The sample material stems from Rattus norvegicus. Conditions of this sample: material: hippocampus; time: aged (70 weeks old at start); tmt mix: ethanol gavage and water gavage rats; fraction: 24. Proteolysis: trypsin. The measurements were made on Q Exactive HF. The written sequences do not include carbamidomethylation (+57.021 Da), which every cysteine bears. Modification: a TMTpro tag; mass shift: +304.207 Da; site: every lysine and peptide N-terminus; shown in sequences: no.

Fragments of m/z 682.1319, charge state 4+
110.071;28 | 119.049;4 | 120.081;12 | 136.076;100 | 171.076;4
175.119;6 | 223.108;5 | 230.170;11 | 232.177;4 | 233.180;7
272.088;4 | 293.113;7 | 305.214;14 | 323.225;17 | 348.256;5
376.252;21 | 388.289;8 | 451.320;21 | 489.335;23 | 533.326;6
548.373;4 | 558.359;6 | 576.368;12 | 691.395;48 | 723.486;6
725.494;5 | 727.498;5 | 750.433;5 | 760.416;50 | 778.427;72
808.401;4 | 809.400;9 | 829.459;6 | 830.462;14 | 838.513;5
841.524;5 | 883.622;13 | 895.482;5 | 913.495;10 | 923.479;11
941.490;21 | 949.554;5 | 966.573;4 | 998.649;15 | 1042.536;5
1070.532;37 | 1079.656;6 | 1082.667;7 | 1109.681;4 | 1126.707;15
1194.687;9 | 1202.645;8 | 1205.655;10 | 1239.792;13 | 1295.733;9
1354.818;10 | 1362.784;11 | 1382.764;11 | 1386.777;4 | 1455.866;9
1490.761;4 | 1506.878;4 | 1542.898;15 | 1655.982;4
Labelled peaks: y1 +K at 451.320 | y2 +K at 883.622 | y3 +D at 998.649 | y4 +Q at 1126.707 | y5 +L at 1239.792 | y6 +D at 1354.818 | y7 +T at 1455.866 | y8 +S at 1542.898 | y9 +L at 1655.982 | b1 +A at 376.252 | b2 +L at 489.335 | b3 +S at 576.368 | b4 +D at 691.395 | b5 +S at 778.427 | b6 +Y at 941.490 | b7 +E at 1070.532 | y4-NH3 at 1109.681 | b3-H2O at 558.359 | b5-H2O at 760.416 | b6-H2O at 923.479 | a1 at 348.256 | a3 at 548.373 | a5 at 750.433 | a6 at 913.495 | a7 at 1042.536 | int YE at 293.113 | immonium Y at 136.076 | cleaved tag at 305.214
Match: ALSDSYELSTDLQDKK [0.99]
Monoisotopic mass: 2724.5003 Da; Precursor mass error: -0.7 ppm; Matched intensity: 68%; Protein match: IQ motif and Sec7 domain ArfGEF 2 (Iqsec2, A0A8I6GKX8); Protein positions: 318-333; Species: Rattus norvegicus; Neutral mass: 2724.498 Da